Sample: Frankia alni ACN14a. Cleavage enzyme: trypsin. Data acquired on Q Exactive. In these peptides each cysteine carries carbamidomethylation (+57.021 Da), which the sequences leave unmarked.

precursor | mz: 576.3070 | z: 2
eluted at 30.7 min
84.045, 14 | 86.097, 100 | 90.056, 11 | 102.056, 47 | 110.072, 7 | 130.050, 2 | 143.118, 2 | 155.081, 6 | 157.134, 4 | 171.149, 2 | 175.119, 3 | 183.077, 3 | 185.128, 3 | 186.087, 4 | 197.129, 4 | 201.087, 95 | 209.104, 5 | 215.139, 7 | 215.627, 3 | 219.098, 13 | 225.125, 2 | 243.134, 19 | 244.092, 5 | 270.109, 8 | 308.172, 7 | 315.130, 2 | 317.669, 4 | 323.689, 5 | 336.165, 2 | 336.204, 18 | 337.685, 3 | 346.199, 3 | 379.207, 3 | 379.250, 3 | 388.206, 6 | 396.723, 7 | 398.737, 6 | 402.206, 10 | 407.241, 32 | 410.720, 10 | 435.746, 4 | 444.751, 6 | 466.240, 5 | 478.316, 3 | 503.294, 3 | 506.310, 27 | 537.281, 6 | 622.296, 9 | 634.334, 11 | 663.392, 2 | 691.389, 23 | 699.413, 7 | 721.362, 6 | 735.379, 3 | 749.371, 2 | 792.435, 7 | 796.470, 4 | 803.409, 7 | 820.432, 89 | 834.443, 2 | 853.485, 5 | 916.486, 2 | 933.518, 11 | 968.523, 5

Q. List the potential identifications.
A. {"VVHAVANELEA": "99%"}

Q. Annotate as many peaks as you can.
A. [(90.056, "y1"), (219.098, "y2"), (336.204, "b3"), (407.241, "b4"), (506.310, "b5"), (691.389, "b7"), (346.199, "b7++"), (820.432, "b8"), (410.720, "b8++"), (933.518, "b9"), (201.087, "y2-H2O"), (337.685, "b7-NH3++"), (803.409, "b8-NH3"), (402.206, "b8-NH3++"), (916.486, "b9-NH3"), (171.149, "a2"), (478.316, "a5"), (663.392, "a7"), (792.435, "a8"), (186.087, "internal AN"), (209.104, "internal HA"), (215.139, "internal EL-CO"), (225.125, "internal EL-H2O"), (243.134, "internal EL"), (244.092, "internal NE"), (308.172, "internal VHA"), (315.130, "internal ANE"), (379.207, "internal HAVA"), (84.045, "imm E-H2O"), (86.097, "imm L/I"), (102.056, "imm E"), (110.072, "imm H")]

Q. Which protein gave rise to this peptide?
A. CspB (csp, Q0RB22), residues 121 to 131.